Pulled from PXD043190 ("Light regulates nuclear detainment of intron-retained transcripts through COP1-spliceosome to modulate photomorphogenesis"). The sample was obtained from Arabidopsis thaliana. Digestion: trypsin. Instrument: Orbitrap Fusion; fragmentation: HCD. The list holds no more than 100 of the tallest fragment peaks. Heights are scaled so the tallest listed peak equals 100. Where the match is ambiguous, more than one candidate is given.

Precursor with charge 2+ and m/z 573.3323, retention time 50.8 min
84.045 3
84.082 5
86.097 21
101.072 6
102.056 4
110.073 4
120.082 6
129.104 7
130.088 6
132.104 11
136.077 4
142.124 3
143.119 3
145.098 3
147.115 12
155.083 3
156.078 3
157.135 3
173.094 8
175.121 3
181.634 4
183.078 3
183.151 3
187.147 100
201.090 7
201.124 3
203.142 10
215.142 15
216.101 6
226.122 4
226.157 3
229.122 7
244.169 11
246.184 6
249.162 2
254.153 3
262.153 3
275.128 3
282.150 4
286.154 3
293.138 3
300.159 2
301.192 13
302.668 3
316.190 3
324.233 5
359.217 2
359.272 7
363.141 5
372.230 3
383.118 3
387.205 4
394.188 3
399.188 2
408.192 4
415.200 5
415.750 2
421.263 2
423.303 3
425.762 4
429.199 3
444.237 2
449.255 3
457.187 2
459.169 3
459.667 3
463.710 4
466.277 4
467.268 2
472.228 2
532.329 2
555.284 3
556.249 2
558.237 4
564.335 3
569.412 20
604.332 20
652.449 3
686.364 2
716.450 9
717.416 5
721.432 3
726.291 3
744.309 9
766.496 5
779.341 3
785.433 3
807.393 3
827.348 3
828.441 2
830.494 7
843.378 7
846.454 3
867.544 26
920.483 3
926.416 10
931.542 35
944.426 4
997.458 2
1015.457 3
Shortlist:
- TITNM[+15.9949]PILVK	very high, 99%
Mods: oxidation on M5 | Formula: C51H92N12O15S | Calculated monoisotopic mass: 1144.6526 Da | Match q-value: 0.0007 | Precursor neutral mass: 1144.650 Da | Cleavage: one end was not made by the enzyme | Order not shown by the fragments: T1-I2, P6-I7
Fragment assignments: 84.082 is immonium K-NH3, 86.097 is immonium L/I, 129.104 is y1-H2O, 130.088 is y1-NH3, 147.115 is y1, 187.147 is a2, 215.142 is b2, 246.184 is y2, 316.190 is b3, 324.233 is internal PIL, 359.272 is y3, 363.141 is internal TNM[+15.9949], 415.750 is y7^2, 423.303 is internal PILV, 466.277 is y8^2, 472.228 is internal NM[+15.9949]PI, 564.335 is parent-H2O^2, 569.412 is y5, 652.449 is y6-CH4SO, 716.450 is y6, 766.496 is y7-CH4SO, 830.494 is y7, 867.544 is y8-CH4SO, 931.542 is y8